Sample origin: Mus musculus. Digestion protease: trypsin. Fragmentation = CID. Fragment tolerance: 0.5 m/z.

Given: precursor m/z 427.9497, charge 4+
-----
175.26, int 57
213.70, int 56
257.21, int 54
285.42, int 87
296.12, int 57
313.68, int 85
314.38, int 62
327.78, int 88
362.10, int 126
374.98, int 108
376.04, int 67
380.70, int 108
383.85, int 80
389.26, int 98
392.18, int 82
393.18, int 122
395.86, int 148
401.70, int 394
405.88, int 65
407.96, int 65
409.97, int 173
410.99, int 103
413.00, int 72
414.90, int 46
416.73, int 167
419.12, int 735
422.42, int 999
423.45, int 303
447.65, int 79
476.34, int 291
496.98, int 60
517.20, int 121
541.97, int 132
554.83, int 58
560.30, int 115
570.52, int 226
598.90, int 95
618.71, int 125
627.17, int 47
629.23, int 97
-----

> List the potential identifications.
[TMT6plex]-SHDGPGGNMGGSGGHR (0.99)

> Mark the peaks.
{"175.26": "y1", "213.70": "y4^2+", "257.21": "y5^2+", "627.17": "y7", "313.68": "b4^2+", "476.34": "b8^2+", "541.97": "b9^2+", "598.90": "b11^2+", "362.10": "y12^3+ or b5^2+", "419.12": "b7^2+ or y14^3+"}

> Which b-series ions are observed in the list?
b4, b8, b9 and b11.

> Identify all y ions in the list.
y1, y4, y5 and y7.

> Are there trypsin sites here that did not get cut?
The peptide contains none.

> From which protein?
Serine/threonine-protein phosphatase 1 regulatory subunit 10 (Ppp1r10, Q80W00), residues 781 to 796.